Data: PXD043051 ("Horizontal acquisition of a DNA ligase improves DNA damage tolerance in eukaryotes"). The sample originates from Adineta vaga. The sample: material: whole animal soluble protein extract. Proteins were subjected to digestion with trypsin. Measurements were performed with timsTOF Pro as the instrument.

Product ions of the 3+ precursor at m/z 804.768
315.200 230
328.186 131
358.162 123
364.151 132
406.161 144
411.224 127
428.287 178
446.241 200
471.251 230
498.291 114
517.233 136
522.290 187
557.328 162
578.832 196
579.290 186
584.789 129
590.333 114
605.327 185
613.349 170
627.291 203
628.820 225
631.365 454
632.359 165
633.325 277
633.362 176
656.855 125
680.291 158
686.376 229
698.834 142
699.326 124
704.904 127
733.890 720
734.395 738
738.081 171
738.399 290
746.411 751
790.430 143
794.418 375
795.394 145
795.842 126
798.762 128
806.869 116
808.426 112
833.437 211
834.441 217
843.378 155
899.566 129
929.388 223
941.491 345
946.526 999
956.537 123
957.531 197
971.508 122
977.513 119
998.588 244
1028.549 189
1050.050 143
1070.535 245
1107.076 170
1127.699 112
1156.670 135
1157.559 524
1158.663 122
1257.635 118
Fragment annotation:
m/z 315.20: y3 +PAK
m/z 446.24: y4 +M
m/z 631.37: y5 +K[+57.0215]
m/z 794.42: y6 +Y
m/z 941.49: y7 +F
m/z 471.25: y7^2+
m/z 1070.54: y8 +E
m/z 1157.56: y9 +S
m/z 579.29: y9^2+
m/z 628.82: y10^2+ +V
m/z 733.89: y12^2+ +PI
m/z 790.43: y13^2+ +L
m/z 428.29: b4
m/z 557.33: b5 +E
m/z 686.38: b6 +E
m/z 833.44: b7 +F
m/z 946.53: b8 +L
m/z 522.29: b9^2+ +P
m/z 1156.67: b10 +I
m/z 578.83: b10^2+
m/z 798.76: precursor-18^3+
m/z 358.16: int VEE
m/z 364.15: int SEF
m/z 406.16: int EEF
m/z 734.40: y12^2+ isotope
m/z 834.44: b7 isotope
Peptide call: SLKVEEFLPIVSEFYK[+57.0215]MPAK (uncertain); or SIKVEEFLPIVSEFYK[+57.0215]MPAK (uncertain)
Precursor neutral mass: 2411.282 Da